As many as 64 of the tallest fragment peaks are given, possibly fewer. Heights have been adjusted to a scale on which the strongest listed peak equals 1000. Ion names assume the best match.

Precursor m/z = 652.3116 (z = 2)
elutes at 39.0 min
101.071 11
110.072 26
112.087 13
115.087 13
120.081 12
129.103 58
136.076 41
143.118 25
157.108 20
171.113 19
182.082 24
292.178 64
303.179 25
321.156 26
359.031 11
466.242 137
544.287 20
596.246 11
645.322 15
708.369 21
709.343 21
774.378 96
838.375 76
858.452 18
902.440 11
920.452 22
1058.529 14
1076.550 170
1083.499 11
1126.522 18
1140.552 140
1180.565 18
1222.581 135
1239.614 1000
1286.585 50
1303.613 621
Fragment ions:
* 182.082 = y1
* 466.242 = y3
* 708.369 = y5
* 596.246 = b4
* 709.343 = b5
* 838.375 = b6
* 321.156 = y2-NH3
* 920.452 = y7-CH4SO
* 774.378 = b6-CH4SO
* 902.440 = b7-CH4SO
* 292.178 = a2
* 1303.613 = p
* 101.071 = imm Q
* 112.087 = imm R-NH3
* 136.076 = imm Y
Peptide matches: {"RYM(ox)ELEQRY": "90%"}
Modified residues: oxidation on M3
Chemical formula: C56H86N16O18S
Calculated mass: 1302.6027 Da
Intensity explained: 40%
Protein match: Cytospin-A (SPECC1L, Q69YQ0)
Position in protein: 487-495
Observed mass: 1302.609 Da
Stretches of unproven order: R1-E4, Q7-R8

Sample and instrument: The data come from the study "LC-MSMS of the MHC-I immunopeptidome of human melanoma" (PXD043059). The specimen is from Homo sapiens. Sample details: extract: MHC class I immunoprecipitated peptides. These peptides were analyzed without prior protease digestion. Acquisition was done on orbitrap.